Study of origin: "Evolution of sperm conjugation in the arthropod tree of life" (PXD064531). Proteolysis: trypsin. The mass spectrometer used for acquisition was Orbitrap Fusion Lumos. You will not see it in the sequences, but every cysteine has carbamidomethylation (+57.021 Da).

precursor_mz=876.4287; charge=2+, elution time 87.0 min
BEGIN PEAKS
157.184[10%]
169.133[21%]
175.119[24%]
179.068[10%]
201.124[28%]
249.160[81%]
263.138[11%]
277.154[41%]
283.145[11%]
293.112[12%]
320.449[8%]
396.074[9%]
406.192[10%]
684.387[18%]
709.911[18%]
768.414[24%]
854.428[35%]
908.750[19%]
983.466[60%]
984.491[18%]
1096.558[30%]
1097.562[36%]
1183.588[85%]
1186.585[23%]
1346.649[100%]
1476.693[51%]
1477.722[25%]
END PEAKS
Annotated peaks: y1 175.119, internal SL 201.124, a2 249.160, b2 277.154, internal EY 293.112, b3 406.192, y7 854.428, y8 983.466, y9 1096.558, y9 iso1 1097.562, y10 1183.588, y11 1346.649, b12 1476.693
Top hit: YLEYSLESTLYNTR
Est. probability: 99%
Modified residues: none
Calculated monoisotopic mass: 1750.8414 Da
Intensity explained: 73%
Observed mass: 1750.843 Da
Order taken from the database: Y1-L2, S8-N12